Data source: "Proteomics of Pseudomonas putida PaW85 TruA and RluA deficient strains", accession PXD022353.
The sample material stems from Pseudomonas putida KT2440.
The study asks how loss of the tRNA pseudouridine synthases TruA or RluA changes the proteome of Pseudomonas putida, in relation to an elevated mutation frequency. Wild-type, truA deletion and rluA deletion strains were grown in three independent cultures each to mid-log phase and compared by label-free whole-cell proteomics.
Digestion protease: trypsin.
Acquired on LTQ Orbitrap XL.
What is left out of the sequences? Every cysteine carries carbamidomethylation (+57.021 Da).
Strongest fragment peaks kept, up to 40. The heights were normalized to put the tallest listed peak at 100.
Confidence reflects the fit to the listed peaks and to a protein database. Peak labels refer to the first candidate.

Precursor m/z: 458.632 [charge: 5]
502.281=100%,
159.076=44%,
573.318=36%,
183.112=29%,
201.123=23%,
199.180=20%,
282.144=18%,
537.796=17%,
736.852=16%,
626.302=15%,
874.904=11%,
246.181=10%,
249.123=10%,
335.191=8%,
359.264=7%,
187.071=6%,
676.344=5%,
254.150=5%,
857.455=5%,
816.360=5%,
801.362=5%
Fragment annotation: {"246.181": "y2 +VK", "359.264": "y3 +L", "736.852": "y13++", "874.904": "y15++ +FE", "626.302": "y16+++ +K", "187.071": "b2 +DA", "282.144": "b3-H2O", "159.076": "a2"}
Ranked matches:
1. DAIIKFEGCYHGHSDSLLVK, 90%
Modified residues: only the fixed ones
Elemental formula: C102H157N27O31S
Calculated monoisotopic mass: 2288.1260 Da
Share of listed intensity explained: 32%
Backbone bonds with an ion: 6 of 19
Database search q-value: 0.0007
Protein: Glutamate-1-semialdehyde 2,1-aminomutase (hemL, Q88DP0)
Residues: 133-152
Order not shown by the fragments: D1-A2, F6-E7, G8-L17, V19-K20